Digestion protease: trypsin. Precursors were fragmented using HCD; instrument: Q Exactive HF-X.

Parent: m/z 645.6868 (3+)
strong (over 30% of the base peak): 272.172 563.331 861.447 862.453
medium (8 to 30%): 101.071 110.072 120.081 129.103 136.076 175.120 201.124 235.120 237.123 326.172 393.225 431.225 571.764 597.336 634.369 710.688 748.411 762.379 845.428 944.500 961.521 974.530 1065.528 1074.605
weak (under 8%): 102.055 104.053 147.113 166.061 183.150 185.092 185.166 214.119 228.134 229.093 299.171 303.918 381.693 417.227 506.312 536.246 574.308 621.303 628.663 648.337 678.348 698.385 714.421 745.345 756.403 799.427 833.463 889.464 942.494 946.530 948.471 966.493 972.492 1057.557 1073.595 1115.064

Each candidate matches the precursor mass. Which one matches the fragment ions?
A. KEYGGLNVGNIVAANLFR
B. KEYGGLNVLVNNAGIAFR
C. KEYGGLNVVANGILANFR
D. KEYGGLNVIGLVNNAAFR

Choice B (KEYGGLNVLVNNAGIAFR).

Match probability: 0.99
Ions assigned: 102.055 = imm. E, 120.081 = imm. F, 136.076 = imm. Y, 175.120 = y1, 214.119 = int. NV, 228.134 = int. LN, 229.093 = int. NN, 381.693 = b7^2+, 393.225 = y3, 431.225 = b8^2+, 506.312 = y4, 563.331 = y5, 634.369 = y6, 648.337 = b6, 678.348 = b13-NH3^2+, 745.345 = b7-NH3, 748.411 = y7, 762.379 = b7, 845.428 = y8-NH3, 861.447 = b8, 862.453 = y8, 944.500 = y9-NH3, 946.530 = a9, 961.521 = y9, 974.530 = b9, 1073.595 = b10, 1074.605 = y10